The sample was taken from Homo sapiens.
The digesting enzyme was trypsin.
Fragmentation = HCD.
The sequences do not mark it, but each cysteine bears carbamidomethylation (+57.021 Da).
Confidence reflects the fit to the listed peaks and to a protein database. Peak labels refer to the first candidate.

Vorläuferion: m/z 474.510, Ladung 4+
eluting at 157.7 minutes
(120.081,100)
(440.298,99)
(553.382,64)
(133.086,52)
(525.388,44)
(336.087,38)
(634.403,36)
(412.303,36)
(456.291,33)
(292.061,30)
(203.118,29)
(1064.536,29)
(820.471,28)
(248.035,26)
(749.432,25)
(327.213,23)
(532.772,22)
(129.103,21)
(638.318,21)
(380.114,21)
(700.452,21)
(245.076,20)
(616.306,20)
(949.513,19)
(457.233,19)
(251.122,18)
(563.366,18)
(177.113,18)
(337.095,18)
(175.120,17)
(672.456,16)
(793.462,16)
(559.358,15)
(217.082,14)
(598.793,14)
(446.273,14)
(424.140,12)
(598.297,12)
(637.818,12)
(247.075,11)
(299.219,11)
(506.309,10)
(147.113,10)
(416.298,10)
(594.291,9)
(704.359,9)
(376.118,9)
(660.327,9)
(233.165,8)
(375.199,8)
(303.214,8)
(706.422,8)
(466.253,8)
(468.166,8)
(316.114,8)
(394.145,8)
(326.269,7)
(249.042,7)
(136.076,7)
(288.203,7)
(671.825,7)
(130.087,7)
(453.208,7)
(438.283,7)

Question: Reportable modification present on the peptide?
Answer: No modification to report.

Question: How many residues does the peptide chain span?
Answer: It contains 16 residues.

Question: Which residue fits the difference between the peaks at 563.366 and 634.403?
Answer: Measured gap 71.037 versus residue mass 71.037: a match to alanine (A).

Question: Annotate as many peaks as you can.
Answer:
120.08  immonium F
129.10  y1-H2O
130.09  y1-NH3
147.11  y1
217.08  internal-DE-CO
245.08  internal-DE
247.08  internal-MD
299.22  a3
303.21  y2
316.11  internal-DEA
327.21  b3
376.12  internal-MDE
394.15  internal-FMD
412.30  a4
416.30  y3
440.30  b4
466.25  y8-H2O++
525.39  a5
532.77  y9++
553.38  b5
563.37  y4
598.30  y10++
598.79  y10++ 13C
634.40  y5
671.83  y11++
672.46  a6
700.45  b6
749.43  y6
820.47  y7
949.51  y8
1064.54  y9

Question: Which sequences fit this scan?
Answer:
- RGLLLFMDEADAFLRK | confident, 99%